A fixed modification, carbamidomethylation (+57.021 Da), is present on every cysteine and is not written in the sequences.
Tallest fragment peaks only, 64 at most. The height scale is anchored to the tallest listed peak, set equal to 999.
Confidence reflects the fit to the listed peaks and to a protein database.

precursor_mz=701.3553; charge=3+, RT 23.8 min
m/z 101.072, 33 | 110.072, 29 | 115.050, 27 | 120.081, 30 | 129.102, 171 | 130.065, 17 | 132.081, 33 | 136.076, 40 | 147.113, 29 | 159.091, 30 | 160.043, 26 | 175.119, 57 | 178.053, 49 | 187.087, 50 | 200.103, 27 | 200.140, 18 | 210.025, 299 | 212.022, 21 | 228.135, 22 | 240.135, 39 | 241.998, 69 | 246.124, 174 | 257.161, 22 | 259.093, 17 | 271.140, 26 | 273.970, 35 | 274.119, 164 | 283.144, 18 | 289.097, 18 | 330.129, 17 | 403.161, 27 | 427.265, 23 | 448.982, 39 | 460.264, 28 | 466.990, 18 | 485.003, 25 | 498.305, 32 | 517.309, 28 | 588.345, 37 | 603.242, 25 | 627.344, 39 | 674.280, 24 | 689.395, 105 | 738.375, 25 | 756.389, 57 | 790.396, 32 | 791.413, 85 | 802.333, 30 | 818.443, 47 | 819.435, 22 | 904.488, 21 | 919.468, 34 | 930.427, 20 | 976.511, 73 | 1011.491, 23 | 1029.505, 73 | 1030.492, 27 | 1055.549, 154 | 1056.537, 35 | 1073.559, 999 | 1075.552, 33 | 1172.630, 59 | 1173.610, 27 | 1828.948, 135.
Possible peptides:
* SWEEAAQKVPGTETAQLTR (99%)
Chemical formula: C90H144N26O32
Calculated mass: 2101.0440 Da
Precursor mass error: +0.0 ppm
Bond coverage: 13 of 18
Observed mass: 2101.044 Da
Order not fixed by the main ion series: S1-W2, E4-A5, G11-T12, Q16-T18
Ions assigned: 101.072: Imm-Q, 159.091: Imm-W, 175.119: y1, 200.103: internal-AQ, 246.124: a2, 257.161: internal-QK, 259.093: internal-EE, 271.140: internal-AAQ, 274.119: b2, 330.129: internal-EEA, 403.161: b3, 427.265: internal-AQKV, 517.309: y4, 588.345: y5, 603.242: b5, 674.280: b6, 689.395: y6, 802.333: b7, 818.443: y7, 930.427: b8, 976.511: y9, 1011.491: b9-H2O, 1029.505: b9, 1055.549: y10-H2O, 1056.537: y10-NH3, 1073.559: y10, 1172.630: y11, 1828.948: y17

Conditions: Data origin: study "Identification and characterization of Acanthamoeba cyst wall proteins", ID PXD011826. Organism(s): Acanthamoeba castellanii str. Neff. The sample: strain: Neff; material: purified mature cyst walls. Enzyme: trypsin.